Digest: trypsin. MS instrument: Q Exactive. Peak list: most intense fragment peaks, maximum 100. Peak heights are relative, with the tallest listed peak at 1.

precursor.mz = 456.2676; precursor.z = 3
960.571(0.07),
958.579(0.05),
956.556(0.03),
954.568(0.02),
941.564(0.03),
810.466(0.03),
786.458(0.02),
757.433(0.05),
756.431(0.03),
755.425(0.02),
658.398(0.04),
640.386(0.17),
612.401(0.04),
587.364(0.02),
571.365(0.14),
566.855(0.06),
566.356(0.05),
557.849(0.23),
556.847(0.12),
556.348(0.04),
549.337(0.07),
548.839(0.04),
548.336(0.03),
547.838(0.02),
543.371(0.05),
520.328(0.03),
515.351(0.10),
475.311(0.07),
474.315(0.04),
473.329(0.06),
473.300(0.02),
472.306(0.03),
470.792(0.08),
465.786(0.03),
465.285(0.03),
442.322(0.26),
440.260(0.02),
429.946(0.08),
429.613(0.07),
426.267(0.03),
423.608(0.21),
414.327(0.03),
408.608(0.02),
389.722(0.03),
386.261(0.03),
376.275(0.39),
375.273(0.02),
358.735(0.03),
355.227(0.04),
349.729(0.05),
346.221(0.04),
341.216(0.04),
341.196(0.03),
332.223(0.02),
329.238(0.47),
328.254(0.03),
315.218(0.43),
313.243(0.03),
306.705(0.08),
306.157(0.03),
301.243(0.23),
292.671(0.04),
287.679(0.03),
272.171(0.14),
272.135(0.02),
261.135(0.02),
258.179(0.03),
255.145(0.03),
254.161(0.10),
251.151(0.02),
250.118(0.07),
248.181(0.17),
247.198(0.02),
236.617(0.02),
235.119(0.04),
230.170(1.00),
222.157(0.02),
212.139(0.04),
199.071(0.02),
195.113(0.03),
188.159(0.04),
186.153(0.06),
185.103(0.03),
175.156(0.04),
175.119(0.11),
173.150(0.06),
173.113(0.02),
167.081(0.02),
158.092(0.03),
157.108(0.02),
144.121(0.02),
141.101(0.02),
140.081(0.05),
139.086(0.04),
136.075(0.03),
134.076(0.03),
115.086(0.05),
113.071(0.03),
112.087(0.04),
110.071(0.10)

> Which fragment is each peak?
- 112.087: imm(R-NH3)
- 230.170: tag ion
- 258.179: y2-NH3++
- 301.243: a1
- 306.705: y3-NH3++
- 315.218: y3++
- 329.238: b1
- 349.729: y4-H3PO4++
- 376.275: y1
- 414.327: a2
- 423.608: p-H3PO4+++
- 442.322: b2
- 470.792: y6-H3PO4++
- 515.351: y2-NH3
- 543.371: a3
- 571.365: b3
- 612.401: y3-NH3
- 640.386: b4-H3PO4

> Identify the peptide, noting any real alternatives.
(tmt)-VLES(ph)PRK(tmt) (secure)

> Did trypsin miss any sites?
1, located after R6.

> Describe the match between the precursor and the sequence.
theoretical_mz=456.2668; error=+1.7 ppm.

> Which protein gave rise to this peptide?
Triple functional domain protein (TRIO, O75962), residues 2414 to 2420.

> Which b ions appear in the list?
b1, b2 and b3.